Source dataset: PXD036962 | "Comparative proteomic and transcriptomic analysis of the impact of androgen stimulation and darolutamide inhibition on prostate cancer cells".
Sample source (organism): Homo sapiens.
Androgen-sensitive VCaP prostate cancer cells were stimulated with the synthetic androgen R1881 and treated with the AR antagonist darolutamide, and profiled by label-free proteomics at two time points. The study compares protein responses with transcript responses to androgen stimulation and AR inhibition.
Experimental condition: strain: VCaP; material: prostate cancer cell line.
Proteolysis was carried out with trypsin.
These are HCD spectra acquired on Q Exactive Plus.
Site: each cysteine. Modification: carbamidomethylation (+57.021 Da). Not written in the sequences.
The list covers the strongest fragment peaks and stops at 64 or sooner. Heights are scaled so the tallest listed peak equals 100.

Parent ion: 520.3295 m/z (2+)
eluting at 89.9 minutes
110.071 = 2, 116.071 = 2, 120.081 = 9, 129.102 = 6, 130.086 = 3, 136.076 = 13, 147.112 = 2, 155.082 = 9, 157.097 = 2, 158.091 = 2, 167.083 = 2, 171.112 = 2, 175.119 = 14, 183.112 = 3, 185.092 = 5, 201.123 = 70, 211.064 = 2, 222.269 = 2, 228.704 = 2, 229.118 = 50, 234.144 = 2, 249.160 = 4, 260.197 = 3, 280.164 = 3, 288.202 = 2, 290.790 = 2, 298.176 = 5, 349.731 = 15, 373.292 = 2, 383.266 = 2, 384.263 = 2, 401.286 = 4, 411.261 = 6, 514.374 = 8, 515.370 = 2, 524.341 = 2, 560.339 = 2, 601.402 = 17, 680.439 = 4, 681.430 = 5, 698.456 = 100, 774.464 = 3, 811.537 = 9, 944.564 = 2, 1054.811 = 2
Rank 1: DLLPSLLLR
Confidence: confident
Alternatives: nothing close
Formula: C48H86N12O13
Error: +0.7 ppm
Bonds covered: 7 of 8
From protein: Intermembrane lipid transfer protein VPS13B (VPS13B, Q7Z7G8)
Measured neutral mass: 1038.644 Da
Order not fixed by the main ion series: D1-L2
Ions assigned: [(698.456, "y6"), (201.123, "a2"), (229.118, "b2"), (601.402, "y5"), (349.731, "y6++"), (175.119, "y1"), (811.537, "y7"), (514.374, "y4"), (411.261, "int LLPS"), (681.430, "y6-NH3"), (298.176, "int LPS"), (185.092, "int PS"), (401.286, "y3"), (680.439, "y6-H2O"), (280.164, "int LPS-H2O"), (384.263, "y3-NH3"), (157.097, "int PS-CO"), (288.202, "y2"), (158.091, "y1-NH3"), (524.341, "int PSLLL"), (167.083, "int PS-H2O")]